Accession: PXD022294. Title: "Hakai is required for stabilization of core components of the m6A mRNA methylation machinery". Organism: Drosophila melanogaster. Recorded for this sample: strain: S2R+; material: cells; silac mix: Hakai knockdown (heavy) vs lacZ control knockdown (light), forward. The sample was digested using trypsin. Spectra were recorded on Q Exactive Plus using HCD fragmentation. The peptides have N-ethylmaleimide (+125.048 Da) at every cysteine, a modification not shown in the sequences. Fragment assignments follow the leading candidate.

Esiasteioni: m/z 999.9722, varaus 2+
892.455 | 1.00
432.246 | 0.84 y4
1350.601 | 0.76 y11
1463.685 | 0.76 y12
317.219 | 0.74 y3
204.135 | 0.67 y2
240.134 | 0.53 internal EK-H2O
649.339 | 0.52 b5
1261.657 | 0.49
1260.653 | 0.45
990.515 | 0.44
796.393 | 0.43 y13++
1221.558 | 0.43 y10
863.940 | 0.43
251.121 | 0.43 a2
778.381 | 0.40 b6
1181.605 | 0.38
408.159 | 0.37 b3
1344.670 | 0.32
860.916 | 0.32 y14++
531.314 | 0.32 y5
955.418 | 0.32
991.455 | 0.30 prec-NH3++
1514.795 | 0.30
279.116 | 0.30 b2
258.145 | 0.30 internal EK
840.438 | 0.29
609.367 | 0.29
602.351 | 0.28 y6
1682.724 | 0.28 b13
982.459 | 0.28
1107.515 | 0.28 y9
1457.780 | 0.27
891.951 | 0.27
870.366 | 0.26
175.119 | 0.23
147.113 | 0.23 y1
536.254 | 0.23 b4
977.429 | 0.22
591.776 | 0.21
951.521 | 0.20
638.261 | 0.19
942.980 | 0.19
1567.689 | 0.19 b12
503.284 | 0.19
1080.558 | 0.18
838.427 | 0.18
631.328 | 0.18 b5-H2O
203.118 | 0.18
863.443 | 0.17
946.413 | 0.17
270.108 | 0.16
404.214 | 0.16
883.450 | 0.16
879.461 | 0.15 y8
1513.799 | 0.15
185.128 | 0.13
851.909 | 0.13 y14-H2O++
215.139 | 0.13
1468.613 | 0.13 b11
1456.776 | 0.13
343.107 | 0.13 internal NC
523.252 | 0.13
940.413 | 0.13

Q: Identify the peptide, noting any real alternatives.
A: FMEKLENCNYAVDLGK
Assignment confidence: very strong, 99%

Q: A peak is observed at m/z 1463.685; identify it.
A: m/z 1463.685 is identified as y12, representing the last 12 residues (LENCNYAVDLGK), charge 1+.